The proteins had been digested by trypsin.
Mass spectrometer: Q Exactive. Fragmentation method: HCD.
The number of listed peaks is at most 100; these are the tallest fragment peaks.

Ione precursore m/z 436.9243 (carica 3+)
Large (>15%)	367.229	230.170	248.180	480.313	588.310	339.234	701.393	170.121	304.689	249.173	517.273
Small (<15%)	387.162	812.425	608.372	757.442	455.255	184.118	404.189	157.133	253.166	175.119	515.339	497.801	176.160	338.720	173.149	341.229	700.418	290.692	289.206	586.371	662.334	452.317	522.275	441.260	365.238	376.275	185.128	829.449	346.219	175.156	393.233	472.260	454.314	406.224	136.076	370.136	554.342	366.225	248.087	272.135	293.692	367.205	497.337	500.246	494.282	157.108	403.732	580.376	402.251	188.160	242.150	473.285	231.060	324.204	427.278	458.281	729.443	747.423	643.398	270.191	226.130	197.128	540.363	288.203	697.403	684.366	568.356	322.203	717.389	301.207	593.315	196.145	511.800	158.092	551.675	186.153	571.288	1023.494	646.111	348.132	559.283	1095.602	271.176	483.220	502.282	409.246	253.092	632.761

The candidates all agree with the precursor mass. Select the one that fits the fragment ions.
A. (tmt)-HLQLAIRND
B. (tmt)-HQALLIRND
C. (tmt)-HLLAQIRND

Option A, (tmt)-HLQLAIRND. The matched b and y ions number 11 for A, 5 for B and 7 for C.

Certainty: near certain, 99%
Identified fragments: y2 248.087, y3 404.189, y4 517.273, y5 588.310, y6 701.393, y7 829.449, b1 367.229, b1^2+ 184.118, b2 480.313, b3 608.372, b3^2+ 304.689, y2-NH3 231.060, y3-NH3 387.162, y4-NH3 500.246, y5-NH3 571.288, y6-NH3 684.366, y7-NH3 812.425, y7-H2O^2+ 406.224, a1 339.234, a2 452.317, a3 580.376, internal-LA-CO 157.133, internal-LA 185.128, internal-LQ 242.150, internal-IR 270.191, internal-AIR 341.229, internal-LAIR 454.314, cleaved tag 230.170